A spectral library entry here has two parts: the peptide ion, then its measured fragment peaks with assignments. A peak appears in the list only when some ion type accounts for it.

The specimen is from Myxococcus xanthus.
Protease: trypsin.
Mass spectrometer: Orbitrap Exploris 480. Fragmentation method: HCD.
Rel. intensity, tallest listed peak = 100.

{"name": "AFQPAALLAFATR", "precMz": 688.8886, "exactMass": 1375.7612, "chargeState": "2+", "mz_values": [276.135, 347.171, 353.218, 494.274, 515.807, 565.312, 570.830, 678.400, 791.480, 862.521, 933.558, 1030.603], "intensity_values": [6, 9, 5, 4, 11, 10, 20, 13, 9, 9, 9, 100], "assignment": ["int(FQ)", "b3", "int(PAAL)", "y4", "y10(2+)", "y5", "y11-18(2+)", "y6", "y7", "y8", "y9", "y10"]}
Confidence: 99%

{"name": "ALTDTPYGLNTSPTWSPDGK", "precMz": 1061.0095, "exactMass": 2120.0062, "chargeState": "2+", "mz_values": [300.122, 318.132, 401.204, 416.214, 484.240, 502.251, 503.249, 689.326, 801.879, 810.389, 860.915, 887.426, 909.916, 932.474, 974.458, 1075.512, 1189.554, 1302.634, 1303.633, 1359.654, 1414.689, 1522.724, 1601.759, 1619.774], "intensity_values": [9, 20, 10, 41, 13, 32, 56, 14, 9, 67, 17, 57, 16, 15, 23, 22, 41, 9, 15, 34, 9, 17, 9, 100], "assignment": ["int(SPD)", "int(TDT)", "b4", "y4", "b5-18", "b5", "y5", "y6", "y15-17(2+)", "y15(2+)", "y16(2+)", "y8", "y17-17(2+)", "b9", "y9", "y10", "y11", "y12", "y12 isotope", "y13", "b14-18", "y14", "b15-17", "y15"]}
Confidence: 99%

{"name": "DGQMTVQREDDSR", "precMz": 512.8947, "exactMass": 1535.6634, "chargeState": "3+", "mz_values": [262.151, 283.104, 301.114, 377.179, 389.177, 444.695, 453.207, 502.742, 553.266, 609.781, 618.786, 674.302, 682.815, 702.816], "intensity_values": [90, 12, 19, 8, 7, 4, 19, 29, 77, 8, 100, 19, 13, 4], "assignment": ["y2", "b3-18", "b3", "y3", "y6(2+)", "y7-17(2+)", "y7(2+)", "y8(2+)", "y9(2+)", "y10-18(2+)", "y10(2+)", "y11-17(2+)", "y11(2+)", "y12-17(2+)"]}
Confidence: 99%

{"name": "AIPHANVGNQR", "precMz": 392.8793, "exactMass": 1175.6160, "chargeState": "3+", "mz_values": [303.178, 448.227, 474.241, 496.754, 687.351, 758.389], "intensity_values": [16, 73, 33, 82, 40, 100], "assignment": ["y2", "y8(2+)", "y4", "y9(2+)", "y6", "y7"]}
Confidence: 99%